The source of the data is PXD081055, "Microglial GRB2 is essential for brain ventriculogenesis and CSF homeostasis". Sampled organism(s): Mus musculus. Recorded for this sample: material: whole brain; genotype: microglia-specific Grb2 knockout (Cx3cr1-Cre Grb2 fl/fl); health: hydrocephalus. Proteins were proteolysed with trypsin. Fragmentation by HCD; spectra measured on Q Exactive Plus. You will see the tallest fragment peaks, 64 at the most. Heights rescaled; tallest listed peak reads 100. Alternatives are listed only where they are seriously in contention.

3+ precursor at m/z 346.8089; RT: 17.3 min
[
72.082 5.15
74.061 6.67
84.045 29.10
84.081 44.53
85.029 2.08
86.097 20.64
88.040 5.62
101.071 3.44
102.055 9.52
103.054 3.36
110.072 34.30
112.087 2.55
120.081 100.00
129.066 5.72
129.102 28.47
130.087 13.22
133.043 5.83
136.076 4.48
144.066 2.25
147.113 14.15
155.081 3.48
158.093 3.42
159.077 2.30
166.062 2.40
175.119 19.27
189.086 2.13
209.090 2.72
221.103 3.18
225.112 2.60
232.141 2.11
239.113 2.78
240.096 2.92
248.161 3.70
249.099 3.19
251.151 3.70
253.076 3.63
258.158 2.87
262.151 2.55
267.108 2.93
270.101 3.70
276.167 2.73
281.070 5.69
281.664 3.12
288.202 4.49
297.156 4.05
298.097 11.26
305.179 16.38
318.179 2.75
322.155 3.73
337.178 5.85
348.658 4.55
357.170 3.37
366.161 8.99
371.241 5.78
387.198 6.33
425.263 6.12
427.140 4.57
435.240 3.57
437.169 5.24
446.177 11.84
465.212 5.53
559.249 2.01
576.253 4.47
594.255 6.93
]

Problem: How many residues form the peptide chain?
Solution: The peptide has 8 residues.

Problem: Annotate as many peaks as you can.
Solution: 74.06 y1++ | 84.05 imm(E-H2O) | 84.08 imm(K-NH3) | 102.06 imm(E) | 110.07 imm(H) | 120.08 imm(F) | 129.10 y1-H2O | 130.09 y1-NH3 | 133.04 imm(C(cam)) | 147.11 y1 | 159.08 GT internal | 239.11 HE-CO internal | 248.16 y2 | 249.10 HE-H2O internal | 267.11 HE internal | 270.10 C(cam)H-CO internal | 298.10 C(cam)H internal | 305.18 y3 | 366.16 y6++ | 427.14 C(cam)HE internal | 437.17 y7-H2O++ | 446.18 y7++ | 465.21 y4 | 594.26 y5

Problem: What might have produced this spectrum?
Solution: FC(cam)HEC(cam)GTK (firm, 99%)

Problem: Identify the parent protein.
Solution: Zinc finger C2HC domain-containing protein 1A (Zc2hc1a, Q8BJH1), residues 298 to 305.

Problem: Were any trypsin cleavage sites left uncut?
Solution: None were missed.

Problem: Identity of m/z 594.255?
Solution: Peak at m/z 594.255, assigned y5: the last 5 residues (ECGTK), charge 1+.